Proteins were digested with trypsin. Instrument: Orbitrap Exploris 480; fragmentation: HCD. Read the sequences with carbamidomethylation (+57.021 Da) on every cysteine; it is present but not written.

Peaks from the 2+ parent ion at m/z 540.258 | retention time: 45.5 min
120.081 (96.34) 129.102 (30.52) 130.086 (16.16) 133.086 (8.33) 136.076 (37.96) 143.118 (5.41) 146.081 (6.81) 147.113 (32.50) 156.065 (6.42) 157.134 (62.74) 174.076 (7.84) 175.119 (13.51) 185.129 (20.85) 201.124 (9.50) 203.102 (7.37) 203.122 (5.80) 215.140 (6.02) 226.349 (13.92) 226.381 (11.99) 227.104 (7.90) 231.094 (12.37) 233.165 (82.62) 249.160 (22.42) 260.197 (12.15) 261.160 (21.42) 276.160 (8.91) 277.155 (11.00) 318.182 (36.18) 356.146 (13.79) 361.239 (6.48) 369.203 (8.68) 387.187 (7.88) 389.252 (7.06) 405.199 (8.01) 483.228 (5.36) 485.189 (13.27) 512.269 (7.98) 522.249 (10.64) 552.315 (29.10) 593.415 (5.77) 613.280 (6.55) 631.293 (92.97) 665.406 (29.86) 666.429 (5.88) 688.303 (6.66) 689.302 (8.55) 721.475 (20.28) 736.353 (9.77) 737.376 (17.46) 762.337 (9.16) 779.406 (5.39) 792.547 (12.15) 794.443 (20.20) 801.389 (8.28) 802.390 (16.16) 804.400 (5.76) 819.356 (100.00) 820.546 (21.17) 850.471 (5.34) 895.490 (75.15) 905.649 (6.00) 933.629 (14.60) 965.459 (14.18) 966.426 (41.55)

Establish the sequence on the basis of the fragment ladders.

A precursor at m/z 540.258 with charge 2+ means a neutral mass of 1078.501 Da.

y series, read from the C-terminus, starting from water plus a proton (19.018):
y1 147.113: +128.095 = K
y2 276.160: +129.047 = E
y3 405.199: +129.039 = E
y5 631.293: +226.094 = perhaps E + P (order unknown)
y6 762.337: +131.044 = M
y7 819.356: +57.019 = G
y8 966.426: +147.070 = F
Remainder from the last y ion to MH+: 113.08 = L/I

Starting from a proton (1.007), the b series reads from the N-terminus:
b2 261.160: +260.153 = perhaps F + L/I (order unknown)
b3 318.182: +57.022 = G

Sequence with mass gaps: LFGM[226.094]EEK. L is written for L/I.

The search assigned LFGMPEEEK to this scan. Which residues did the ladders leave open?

226.094 Da is PE, whose residues add up to 226.095.
Peptide mass: 1078.500 Da (calculated).

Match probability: 99%
Identified fragments:
mz,ion
120.081,imm(F)
129.102,y1-H2O
130.086,y1-NH3
147.113,y1
227.104,PE internal
233.165,a2
261.160,b2
276.160,y2
318.182,b3
356.146,PEE internal
387.187,y3-H2O
405.199,y3
485.189,PEEE internal
613.280,y5-H2O
631.293,y5
762.337,y6
819.356,y7
966.426,y8